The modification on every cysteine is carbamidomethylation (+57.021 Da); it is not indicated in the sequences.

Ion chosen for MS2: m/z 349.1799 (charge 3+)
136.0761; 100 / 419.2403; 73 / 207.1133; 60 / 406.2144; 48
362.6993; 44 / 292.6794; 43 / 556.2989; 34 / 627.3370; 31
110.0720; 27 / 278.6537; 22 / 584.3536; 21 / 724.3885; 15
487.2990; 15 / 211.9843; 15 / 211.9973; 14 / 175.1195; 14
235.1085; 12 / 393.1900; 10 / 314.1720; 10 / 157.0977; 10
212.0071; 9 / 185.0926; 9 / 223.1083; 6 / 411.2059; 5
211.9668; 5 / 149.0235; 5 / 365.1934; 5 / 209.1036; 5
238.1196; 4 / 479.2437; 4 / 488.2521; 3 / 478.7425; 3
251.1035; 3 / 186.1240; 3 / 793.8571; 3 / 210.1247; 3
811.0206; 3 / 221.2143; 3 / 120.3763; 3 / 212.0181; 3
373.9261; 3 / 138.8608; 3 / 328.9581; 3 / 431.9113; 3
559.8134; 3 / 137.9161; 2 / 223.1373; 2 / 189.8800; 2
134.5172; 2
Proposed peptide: AYSPAHPFR
Assignment confidence: 99%
PTMs: none | Molecular formula: C49H68N14O12 | Matched intensity: 74% | Bonds covered: 6 of 8 | Protein's organism: Homo sapiens | Stretches of unproven order: A1-Y2, P7-F8
Ions assigned: 110.0720 imm. H, 136.0761 imm. Y, 157.0977 int SP-28, 175.1195 y1, 185.0926 int SP, 207.1133 a2, 209.1036 int AH, 210.1247 y3^2+, 223.1083 int YS-28, 235.1085 b2, 251.1035 int YS, 278.6537 y4^2+, 314.1720 y5^2+, 362.6993 y6^2+, 393.1900 int SPAH, 406.2144 y7^2+, 419.2403 y3, 478.7425 y8-18^2+, 556.2989 y4, 627.3370 y5, 724.3885 y6

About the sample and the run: organism=Homo sapiens. The sample: strain: U2OS; material: cells; method: Q Exactive HF; fraction: F4. The proteins were cleaved with trypsin. Frag. method: HCD.